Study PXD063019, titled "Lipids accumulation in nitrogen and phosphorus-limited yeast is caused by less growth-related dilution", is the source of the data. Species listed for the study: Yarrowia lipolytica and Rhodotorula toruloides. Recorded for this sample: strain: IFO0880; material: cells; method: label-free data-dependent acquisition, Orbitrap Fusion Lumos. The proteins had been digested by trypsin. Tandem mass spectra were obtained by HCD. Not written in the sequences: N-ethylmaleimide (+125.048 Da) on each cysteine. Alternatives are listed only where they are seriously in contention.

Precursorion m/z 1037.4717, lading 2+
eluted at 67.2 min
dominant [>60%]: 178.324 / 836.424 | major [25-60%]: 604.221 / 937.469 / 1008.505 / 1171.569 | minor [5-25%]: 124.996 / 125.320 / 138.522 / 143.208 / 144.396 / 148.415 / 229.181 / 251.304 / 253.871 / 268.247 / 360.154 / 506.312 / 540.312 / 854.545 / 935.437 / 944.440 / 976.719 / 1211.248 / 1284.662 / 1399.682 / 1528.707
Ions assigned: 836.42 -> y8, 937.47 -> y9 +T, 1008.51 -> y10 +A, 1171.57 -> y11 +Y, 1284.66 -> y12 +L, 1399.68 -> y13 +D, 1528.71 -> y14 +E, 944.44 -> y17^2 +PFD, 935.44 -> y17-H2O^2, 360.15 -> internal PFD, 604.22 -> internal PFDED
Peptide call: GEPFDEDLYATPYAGVSSR 90%
Modifications: none | Monoisotopic mass: 2072.9327 Da | Cleavages seen: 8 of 18 | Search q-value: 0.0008 | Protein: BY PROTMAP: gi|472580434|gb|EMS18234.1| Homeodomain-like containing protein [Rhodosporidium toruloides NP11] gi|647395147|emb|CDR36351.1| RHTO0S02e00826g1_1 [Rhodosporidium toruloides] (FGENESH: predicted gene_1.425, A0A0K3C4K6) | Position in protein: 394-412 | Protein's organism: Rhodotorula toruloides | Measured neutral mass: 2072.929 Da | Order not fixed by the main ion series: G1-E2, P3-D5, P12-R19